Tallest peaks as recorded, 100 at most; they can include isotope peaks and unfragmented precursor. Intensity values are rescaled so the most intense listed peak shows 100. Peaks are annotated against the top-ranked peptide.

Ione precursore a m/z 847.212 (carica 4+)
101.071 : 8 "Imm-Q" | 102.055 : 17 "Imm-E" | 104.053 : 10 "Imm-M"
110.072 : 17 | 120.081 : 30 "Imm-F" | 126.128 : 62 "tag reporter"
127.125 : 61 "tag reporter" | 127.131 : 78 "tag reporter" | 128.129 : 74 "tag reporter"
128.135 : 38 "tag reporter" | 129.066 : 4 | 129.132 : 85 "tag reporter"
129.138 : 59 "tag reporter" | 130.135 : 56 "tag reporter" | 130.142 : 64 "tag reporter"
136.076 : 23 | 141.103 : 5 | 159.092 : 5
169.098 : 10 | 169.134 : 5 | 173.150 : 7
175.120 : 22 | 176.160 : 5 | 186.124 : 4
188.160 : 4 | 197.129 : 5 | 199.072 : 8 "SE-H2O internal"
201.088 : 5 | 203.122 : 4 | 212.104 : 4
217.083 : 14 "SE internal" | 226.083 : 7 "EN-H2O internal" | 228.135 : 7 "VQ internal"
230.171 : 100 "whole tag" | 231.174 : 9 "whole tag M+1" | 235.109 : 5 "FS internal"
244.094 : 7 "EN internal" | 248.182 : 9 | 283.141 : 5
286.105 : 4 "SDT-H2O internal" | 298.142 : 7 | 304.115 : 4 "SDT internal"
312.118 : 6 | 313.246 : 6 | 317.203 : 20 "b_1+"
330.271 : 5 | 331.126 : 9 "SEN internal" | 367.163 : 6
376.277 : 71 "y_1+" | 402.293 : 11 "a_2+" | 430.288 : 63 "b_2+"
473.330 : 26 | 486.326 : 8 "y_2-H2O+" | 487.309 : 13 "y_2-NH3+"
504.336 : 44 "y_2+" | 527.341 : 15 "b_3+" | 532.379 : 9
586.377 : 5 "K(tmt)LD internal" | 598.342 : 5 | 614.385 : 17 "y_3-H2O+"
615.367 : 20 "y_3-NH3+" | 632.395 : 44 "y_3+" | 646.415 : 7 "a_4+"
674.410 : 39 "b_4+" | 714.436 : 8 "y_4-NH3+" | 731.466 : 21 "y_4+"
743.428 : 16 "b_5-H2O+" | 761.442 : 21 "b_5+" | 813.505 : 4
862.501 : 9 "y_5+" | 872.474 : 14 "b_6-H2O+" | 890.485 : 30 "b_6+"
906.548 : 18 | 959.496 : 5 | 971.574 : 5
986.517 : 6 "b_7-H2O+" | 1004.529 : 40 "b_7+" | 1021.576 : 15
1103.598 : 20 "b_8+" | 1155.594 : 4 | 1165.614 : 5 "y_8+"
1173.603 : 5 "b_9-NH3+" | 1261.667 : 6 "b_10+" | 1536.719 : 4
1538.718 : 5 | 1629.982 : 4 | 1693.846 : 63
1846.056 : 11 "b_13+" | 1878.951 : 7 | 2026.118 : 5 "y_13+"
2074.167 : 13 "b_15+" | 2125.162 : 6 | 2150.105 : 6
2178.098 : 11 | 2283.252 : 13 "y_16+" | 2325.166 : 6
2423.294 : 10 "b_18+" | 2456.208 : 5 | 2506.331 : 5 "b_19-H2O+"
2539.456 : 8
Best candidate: (tmt)-SLPFSENVSAVQK(tmt)LDFSDTMVQQK(tmt)
Probability correct: 99%
Not ruled out: none close
Modified residues: a TMT 6/10/11-plex tag on the N-terminus, a TMT 6/10/11-plex tag on K13 and a TMT 6/10/11-plex tag on K24; Elemental formula: C142[13C]12H248N33[15N]3O46S; Calculated monoisotopic mass: 3384.8208 Da; Share of listed intensity explained: 79%; Cleavages seen: 19 of 23; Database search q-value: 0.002; Protein: Serine/threonine-protein kinase N2 (PKN2, Q16513); Protein positions: 21-44; Observed mass: 3384.819 Da; Order taken from the database: S9-A10, Q12-K13, L14-D15, S17-D18

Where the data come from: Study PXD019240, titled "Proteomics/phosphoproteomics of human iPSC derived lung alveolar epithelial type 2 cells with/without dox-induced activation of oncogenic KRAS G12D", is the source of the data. This one is from Homo sapiens. Experimental condition: strain: iPSC line with NKX2-1 GFP and SFTPC tdTomato reporters; material: iPSC-derived alveolar epithelial type 2 cells; genotype: doxycycline-inducible KRAS G12D in AAVS1; extract: whole proteome; tmt mix: doxycycline vs vehicle. The digest was prepared with trypsin. Data acquired on Q Exactive HF-X. Multiply charged fragments may be listed at their singly charged m/z, since the data were charge-deconvoluted.